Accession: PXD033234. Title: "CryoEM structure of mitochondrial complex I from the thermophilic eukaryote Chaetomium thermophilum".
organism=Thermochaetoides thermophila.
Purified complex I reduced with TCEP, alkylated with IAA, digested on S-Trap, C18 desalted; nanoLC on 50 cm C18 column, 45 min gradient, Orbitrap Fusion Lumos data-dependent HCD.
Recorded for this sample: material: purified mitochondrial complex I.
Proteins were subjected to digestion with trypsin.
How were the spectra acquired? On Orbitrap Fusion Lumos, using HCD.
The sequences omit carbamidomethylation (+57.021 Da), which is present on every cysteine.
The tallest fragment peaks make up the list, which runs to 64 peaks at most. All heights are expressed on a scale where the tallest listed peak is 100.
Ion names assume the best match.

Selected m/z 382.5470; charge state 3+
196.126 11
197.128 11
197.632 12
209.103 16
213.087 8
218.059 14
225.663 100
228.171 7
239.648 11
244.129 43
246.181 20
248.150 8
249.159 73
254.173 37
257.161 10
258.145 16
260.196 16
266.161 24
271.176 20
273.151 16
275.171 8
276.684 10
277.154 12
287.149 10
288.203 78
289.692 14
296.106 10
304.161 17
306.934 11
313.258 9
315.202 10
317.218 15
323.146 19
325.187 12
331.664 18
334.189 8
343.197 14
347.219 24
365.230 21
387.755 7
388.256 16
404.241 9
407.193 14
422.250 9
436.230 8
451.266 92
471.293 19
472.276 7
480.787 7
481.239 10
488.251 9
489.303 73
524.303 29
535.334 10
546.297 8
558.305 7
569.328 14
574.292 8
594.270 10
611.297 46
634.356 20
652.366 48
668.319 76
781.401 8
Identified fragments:
288.20	y2
451.27	y3
611.30	y4
668.32	y5
781.40	y6
266.16	b2
365.23	b3
535.33	b5
271.18	y2-NH3
594.27	y4-NH3
248.15	b2-H2O
347.22	b3-H2O
Peptide: HKVLGCYLR
Estimated confidence: very high, 99%
Alternatives: none
Mods: only the fixed ones
Chemical formula: C51H84N16O12S
Calculated mass: 1144.6175 Da
Precursor error: +1.4 ppm
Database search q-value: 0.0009
Protein: Dolichyl-phosphate-mannose--protein mannosyltransferase (CTHT_0008630, G0S039)
Residues: 478-486
Organism: Chaetomium thermophilum
Order not shown by the fragments: H1-K2, L8-R9